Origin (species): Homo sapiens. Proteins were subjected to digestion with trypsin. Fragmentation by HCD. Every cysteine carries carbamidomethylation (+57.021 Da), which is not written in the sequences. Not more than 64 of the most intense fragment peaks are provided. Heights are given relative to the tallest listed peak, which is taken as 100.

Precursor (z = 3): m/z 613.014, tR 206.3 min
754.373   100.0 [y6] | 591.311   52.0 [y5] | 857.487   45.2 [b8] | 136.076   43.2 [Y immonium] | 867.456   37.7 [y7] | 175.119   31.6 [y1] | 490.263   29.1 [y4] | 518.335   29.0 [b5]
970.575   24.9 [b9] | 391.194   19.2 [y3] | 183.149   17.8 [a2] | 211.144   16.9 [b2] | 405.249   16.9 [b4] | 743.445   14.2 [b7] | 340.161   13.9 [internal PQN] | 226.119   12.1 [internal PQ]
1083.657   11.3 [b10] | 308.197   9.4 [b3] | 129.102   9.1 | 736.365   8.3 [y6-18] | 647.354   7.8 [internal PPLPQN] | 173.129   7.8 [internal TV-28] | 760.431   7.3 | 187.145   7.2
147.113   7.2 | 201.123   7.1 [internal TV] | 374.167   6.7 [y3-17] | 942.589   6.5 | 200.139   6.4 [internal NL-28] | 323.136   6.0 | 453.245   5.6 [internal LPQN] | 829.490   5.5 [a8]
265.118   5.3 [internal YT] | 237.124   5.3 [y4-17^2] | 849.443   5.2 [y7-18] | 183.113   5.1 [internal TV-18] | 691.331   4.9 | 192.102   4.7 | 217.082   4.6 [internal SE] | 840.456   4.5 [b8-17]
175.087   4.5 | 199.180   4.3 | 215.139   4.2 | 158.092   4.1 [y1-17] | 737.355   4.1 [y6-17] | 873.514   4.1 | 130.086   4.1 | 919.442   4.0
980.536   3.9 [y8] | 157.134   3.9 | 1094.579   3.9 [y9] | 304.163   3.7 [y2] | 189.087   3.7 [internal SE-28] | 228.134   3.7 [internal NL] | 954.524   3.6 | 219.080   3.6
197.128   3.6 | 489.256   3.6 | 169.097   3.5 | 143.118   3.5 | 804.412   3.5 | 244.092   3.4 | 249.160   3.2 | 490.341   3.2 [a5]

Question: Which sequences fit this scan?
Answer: {"LPPPLPQNLLYTVSER": "very strong, 99%"}